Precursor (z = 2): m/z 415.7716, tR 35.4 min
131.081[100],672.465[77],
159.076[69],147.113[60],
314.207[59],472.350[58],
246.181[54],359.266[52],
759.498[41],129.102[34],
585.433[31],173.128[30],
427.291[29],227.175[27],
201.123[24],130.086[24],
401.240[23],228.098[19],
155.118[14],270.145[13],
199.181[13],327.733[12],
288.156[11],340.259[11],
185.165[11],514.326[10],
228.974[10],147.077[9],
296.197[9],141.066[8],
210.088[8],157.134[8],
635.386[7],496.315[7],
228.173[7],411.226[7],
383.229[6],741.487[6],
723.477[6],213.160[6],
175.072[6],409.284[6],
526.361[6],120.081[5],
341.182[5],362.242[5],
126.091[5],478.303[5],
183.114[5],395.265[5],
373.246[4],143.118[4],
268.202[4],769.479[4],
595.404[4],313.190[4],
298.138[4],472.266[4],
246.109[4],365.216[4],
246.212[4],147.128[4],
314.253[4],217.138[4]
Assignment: ASSLILVK
Estimated confidence: fair, 80%
Could also be: ASSIILVK (speculative, 20%)
The I/L forms fit the peaks equally well.
What each peak is, taking the likeliest candidate:
a2+ 131.081
y6+ 672.465
b2+ 159.076
y1+ 147.113
internal SLI 314.207
y4+ 472.350
y2+ 246.181
y3+ 359.266
y7+ 759.498
y1-H2O+ 129.102
y5+ 585.433
internal SL-CO 173.128
internal SLIL 427.291
internal LI 227.175
internal SL 201.123
y1-NH3+ 130.086
internal SSLI 401.240
b3-H2O+ 228.098
internal SSL-H2O 270.145
internal LI-CO 199.181
y6-H2O++ 327.733
internal SSL 288.156
internal LIL 340.259
internal LV-CO 185.165
internal SS-CO 147.077
internal SLI-H2O 296.197
b2-H2O+ 141.066
y7-H2O+ 741.487
internal LV 213.160
internal SS 175.072
b4-H2O+ 341.182
internal SL-H2O 183.114
b3+ 246.109

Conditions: Sample conditions: organism: Metallosphaera javensis and Candidatus Micrarchaeota ARM-1; material: whole cells; treatment: co-culture with symbiont ARM-1. Proteins were cut into peptides with trypsin. Which instrument and fragmentation? Orbitrap Exploris 480 and HCD.